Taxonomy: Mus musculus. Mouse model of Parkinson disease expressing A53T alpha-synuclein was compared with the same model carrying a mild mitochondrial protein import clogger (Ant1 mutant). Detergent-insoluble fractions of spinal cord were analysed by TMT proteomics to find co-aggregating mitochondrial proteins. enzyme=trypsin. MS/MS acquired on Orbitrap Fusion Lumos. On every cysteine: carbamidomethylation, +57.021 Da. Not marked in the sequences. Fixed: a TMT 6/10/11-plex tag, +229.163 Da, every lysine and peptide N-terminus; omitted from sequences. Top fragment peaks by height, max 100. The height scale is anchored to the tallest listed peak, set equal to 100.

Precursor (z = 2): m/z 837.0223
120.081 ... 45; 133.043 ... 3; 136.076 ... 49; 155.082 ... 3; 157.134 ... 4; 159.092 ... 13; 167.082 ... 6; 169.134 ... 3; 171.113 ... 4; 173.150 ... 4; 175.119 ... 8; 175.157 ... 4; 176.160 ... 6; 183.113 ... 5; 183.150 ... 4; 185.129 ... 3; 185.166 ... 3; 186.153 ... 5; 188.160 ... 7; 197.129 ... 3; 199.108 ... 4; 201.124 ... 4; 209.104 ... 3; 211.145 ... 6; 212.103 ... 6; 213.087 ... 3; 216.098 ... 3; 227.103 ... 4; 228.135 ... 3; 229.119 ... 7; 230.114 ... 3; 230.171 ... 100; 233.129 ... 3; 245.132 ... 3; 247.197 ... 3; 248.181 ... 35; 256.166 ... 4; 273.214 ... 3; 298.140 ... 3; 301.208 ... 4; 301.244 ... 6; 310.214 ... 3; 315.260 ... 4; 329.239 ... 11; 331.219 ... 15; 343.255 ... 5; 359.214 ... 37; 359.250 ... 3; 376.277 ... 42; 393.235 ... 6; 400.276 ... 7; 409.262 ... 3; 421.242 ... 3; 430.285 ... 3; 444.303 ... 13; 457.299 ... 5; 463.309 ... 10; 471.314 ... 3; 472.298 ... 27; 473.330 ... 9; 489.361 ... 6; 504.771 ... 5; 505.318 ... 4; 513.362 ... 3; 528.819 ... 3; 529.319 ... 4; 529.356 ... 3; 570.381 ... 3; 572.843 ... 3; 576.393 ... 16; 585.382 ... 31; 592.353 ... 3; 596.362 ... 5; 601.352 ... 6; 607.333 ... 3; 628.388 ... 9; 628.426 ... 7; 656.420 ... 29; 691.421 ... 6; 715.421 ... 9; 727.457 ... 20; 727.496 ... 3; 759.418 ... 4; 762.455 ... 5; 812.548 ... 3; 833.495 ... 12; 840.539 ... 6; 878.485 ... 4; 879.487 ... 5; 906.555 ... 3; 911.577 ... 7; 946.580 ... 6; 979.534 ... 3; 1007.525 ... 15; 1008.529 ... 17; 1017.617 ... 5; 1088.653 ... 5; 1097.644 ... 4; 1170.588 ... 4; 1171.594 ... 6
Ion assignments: 376.28: y1 | 463.31: y2 | 576.39: y3 | 691.42: y4 | 762.46: y5 | 833.50: y6 | 946.58: y7 | 1017.62: y8 | 1088.65: y9 | 359.21: b1 | 472.30: b2 | 585.38: b3 | 656.42: b4 | 727.46: b5 | 840.54: b6 | 911.58: b7 | 1097.64: b9 | 359.25: y1-NH3 | 331.22: a1 | 444.30: a2 | 628.43: a4 | 812.55: a6 | 256.17: internal LAA | 230.17: tag ion
Proposed sequence: EILAAIAADLSK, 99%
Mods: only the fixed ones
Monoisotopic mass: 1672.0177 Da
Error: +7.4 ppm
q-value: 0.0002
Observed mass: 1672.030 Da
Order not shown by the fragments: none